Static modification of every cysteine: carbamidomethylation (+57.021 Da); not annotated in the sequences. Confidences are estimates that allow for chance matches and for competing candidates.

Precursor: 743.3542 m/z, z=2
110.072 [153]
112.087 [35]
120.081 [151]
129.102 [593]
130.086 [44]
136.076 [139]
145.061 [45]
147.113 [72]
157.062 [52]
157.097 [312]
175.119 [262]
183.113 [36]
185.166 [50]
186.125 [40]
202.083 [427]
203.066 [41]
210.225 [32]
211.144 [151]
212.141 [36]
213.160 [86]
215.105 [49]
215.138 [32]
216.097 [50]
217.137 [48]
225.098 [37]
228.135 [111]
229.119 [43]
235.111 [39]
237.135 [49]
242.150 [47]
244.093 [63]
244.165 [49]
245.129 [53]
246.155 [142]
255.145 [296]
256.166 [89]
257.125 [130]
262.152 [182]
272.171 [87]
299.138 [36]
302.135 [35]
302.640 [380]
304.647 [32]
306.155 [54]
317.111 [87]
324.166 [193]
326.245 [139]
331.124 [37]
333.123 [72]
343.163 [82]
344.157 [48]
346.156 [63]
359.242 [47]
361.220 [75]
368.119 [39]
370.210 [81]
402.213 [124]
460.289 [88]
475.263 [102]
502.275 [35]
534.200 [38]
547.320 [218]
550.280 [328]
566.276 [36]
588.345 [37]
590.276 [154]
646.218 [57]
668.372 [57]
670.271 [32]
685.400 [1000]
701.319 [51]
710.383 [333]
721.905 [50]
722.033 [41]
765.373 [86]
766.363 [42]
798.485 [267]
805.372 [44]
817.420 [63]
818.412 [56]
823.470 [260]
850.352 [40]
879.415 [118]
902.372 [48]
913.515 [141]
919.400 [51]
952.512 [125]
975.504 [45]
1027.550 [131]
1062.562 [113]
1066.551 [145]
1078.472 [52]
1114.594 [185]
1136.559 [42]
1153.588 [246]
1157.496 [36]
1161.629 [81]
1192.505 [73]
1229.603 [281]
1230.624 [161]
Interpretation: SGGMSNELYSTIAR, 99%
Modifications: none; Theoretical neutral mass: 1484.6929 Da; Bonds covered: 12 of 13; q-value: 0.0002; Source protein: ATP citrate synthase (LOC100829187, I1HET7); Position in protein: 176-189; Taxon: Brachypodium distachyon; Residues whose order the peaks leave open: S1-G2
Fragment ions: imm(R-NH3) 112.087, imm(Y) 136.076, b2 145.061, y1 175.119, b3 202.083, y2 246.155, int(SNE) 331.124, b4 333.123, y3 359.242, y4 460.289, b6 534.200, y5 547.320, b7-NH3 646.218, y6 710.383, y7 823.470, y8 952.512, y9 1066.551, y10-NH3 1136.559, y10 1153.588

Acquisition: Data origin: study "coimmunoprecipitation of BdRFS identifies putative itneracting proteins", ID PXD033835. The sample is from Brachypodium distachyon. Sample conditions: material: leaf; health: healthy; extract: co-immunoprecipitation eluate, in-gel trypsin digest. Cleaved with trypsin. Fragmentation: HCD; instrument: Q Exactive HF.